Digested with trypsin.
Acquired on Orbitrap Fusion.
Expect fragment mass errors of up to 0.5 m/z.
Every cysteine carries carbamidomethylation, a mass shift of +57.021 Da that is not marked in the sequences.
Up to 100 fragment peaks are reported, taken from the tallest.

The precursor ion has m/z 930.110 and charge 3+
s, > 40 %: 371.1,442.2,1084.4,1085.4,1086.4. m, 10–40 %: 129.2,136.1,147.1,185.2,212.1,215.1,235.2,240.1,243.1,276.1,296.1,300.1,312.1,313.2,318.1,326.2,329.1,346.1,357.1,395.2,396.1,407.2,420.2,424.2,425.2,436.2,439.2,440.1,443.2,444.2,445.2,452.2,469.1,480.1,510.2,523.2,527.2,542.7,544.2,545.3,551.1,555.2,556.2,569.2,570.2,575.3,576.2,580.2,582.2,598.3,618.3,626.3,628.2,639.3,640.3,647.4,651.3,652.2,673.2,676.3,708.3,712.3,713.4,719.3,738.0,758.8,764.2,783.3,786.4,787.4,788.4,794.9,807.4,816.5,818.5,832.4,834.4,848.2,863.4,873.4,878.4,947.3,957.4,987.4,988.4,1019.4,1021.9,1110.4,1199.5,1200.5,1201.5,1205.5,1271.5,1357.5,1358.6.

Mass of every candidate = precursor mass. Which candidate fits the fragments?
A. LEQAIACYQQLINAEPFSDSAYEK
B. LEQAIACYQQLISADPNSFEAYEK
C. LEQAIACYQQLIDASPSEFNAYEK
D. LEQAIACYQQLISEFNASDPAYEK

LEQAIACYQQLISADPNSFEAYEK, candidate B. Totals of matched b and y ions: 14 for A, 18 for B, 15 for C and 12 for D.

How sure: 99%
Ion assignments: {"imm. Y": 136.1, "y1": 147.1, "a2": 215.1, "b2": 243.1, "y2": 276.1, "b3": 371.1, "b4-H2O": 424.2, "y3": 439.2, "b4": 442.2, "y4": 510.2, "y9(2+)": 542.7, "b5": 555.2, "a6": 598.3, "b6": 626.3, "y5": 639.3, "y6 or b7": 786.4, "y7": 873.4, "y8": 987.4, "y9": 1084.4, "y9 isotope": 1085.4, "y10": 1199.5, "b10": 1205.5, "y12": 1357.5}